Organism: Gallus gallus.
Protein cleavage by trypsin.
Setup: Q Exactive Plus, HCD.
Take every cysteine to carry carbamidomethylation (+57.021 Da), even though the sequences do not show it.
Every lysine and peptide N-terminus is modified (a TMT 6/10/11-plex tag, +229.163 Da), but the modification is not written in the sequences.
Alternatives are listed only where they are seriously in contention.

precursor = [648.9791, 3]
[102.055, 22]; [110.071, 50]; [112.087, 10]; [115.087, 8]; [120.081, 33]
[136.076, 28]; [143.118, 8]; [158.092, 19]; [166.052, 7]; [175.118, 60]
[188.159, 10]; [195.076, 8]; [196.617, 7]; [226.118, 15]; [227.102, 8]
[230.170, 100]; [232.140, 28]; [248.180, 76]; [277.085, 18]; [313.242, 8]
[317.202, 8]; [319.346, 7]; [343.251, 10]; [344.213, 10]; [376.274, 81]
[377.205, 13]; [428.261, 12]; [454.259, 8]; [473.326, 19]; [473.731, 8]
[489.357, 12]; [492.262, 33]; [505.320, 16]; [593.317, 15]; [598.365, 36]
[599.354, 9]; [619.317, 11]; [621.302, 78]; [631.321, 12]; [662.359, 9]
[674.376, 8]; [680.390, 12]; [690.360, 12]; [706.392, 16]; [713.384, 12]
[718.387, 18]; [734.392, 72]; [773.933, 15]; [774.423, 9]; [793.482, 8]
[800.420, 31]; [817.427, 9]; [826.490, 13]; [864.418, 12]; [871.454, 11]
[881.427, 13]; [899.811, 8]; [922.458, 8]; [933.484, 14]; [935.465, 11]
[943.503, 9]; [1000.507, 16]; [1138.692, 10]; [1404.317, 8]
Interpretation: FDEIM[Oxidation]EASDGIM[Oxidation]VAR, probability 0.99
Mods: oxidation on M5 and oxidation on M12; Formula: C79[13C]4H134N19[15N]O29S2; Monoisotopic mass: 1943.9172 Da; Mass error: -0.9 ppm; Share of listed intensity explained: 48%; Cleavages seen: 8 of 14; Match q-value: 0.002; Observed mass: 1943.915 Da
Peak assignments:
mz,ion
230.170,whole tag
621.302,b3
734.392,b4
175.118,y1
598.365,y6-CH4SO
120.081,immonium F
492.262,b2
800.420,y8-CH4SO
102.055,immonium E
158.092,y1-NH3
706.392,a4
1000.507,y10-CH4SO
593.317,a3
881.427,b5
428.261,y4-CH4SO
864.418,y8
935.465,y9
871.454,y9-CH4SO
112.087,immonium R-NH3
817.427,b5-CH4SO
662.359,y6